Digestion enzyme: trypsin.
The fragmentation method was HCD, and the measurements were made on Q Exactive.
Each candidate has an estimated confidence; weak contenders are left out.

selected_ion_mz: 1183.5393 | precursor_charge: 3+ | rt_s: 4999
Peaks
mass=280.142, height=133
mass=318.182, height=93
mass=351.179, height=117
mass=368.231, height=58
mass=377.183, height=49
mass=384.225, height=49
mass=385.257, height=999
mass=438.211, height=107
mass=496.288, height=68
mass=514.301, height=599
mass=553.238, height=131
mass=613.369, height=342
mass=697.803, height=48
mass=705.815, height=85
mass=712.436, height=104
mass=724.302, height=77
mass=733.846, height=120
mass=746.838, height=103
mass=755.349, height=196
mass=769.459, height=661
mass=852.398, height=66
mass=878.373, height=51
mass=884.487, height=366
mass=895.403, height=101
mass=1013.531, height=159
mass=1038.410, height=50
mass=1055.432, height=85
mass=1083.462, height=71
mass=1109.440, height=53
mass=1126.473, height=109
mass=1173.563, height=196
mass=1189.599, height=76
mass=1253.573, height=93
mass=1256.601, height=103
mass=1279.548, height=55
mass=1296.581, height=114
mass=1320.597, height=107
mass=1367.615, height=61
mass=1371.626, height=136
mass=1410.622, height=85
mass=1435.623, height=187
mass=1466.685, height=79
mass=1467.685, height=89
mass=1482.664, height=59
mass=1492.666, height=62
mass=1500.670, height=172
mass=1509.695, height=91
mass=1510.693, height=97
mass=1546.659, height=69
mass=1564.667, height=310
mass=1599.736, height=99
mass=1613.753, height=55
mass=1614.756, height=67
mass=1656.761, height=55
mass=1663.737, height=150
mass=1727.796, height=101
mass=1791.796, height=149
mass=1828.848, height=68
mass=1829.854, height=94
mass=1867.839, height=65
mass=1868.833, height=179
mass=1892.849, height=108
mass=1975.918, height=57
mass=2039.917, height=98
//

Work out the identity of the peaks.
y3 385.26, y4 514.30, y5 613.37, y6 712.44, y7 769.46, b3 280.14, b4 351.18, b5 438.21, b6 553.24, b8 724.30, b9 852.40, b11 1083.46, b13 1253.57, b14 1367.62, b15 1466.69, b15++ 733.85, b16 1613.75, y3-NH3 368.23, y4-H2O 496.29, int GLNV 384.23, b15 iso1 1467.69, b16 iso1 1614.76

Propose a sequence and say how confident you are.
AAHASN(deam)GNKC(cam)AGLNVFTGEVEDM(ox)C(cam)DNGVVEPLR, probability 95%

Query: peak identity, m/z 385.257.
m/z 385.257 represents y3, namely the last 3 residues (PLR), charge 1+.

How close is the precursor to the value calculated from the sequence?
Error in ppm: +5.5 (calculated m/z 1183.5328).